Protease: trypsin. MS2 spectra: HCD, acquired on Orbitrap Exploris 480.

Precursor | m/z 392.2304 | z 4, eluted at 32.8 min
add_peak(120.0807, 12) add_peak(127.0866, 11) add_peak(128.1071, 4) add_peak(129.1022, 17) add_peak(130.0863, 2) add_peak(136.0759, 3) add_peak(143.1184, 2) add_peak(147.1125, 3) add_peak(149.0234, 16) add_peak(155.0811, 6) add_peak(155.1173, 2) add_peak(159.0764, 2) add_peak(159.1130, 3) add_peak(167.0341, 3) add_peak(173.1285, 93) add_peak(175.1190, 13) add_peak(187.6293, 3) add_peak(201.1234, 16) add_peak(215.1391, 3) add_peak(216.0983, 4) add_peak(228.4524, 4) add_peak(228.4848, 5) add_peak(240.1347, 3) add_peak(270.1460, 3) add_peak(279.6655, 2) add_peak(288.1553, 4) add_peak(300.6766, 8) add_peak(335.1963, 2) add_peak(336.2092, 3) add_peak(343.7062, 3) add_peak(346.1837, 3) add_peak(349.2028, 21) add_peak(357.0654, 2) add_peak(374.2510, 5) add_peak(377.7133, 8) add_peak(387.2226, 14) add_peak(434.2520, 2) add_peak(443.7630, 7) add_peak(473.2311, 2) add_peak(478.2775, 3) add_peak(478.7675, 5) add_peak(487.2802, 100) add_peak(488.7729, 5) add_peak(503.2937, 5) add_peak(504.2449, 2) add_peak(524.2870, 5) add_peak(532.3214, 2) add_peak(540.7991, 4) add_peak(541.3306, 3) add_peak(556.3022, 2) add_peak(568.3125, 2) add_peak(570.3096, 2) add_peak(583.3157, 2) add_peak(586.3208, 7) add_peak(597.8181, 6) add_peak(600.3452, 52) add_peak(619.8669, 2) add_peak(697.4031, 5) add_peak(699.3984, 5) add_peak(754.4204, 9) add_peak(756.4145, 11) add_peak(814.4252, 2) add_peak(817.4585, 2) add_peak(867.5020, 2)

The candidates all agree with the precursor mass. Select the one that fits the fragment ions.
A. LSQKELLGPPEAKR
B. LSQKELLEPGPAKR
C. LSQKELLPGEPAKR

Choose A, LSQKELLGPPEAKR. Tally of matched b and y ions: 15 for A, 10 for B and 12 for C.

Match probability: 99%
Peak annotations:
175.1190	y_1
374.2510	y_3
187.6293	y_3++
503.2937	y_4
600.3452	y_5
300.6766	y_5++
697.4031	y_6
349.2028	y_6++
754.4204	y_7
377.7133	y_7++
867.5020	y_8
434.2520	y_8++
201.1234	b_2
586.3208	b_5
699.3984	b_6
583.3157	y_5-NH3
568.3125	b_5-H2O
173.1285	a_2
127.0866	int(GP-CO)
155.0811	int(GP)
216.0983	int(SQ)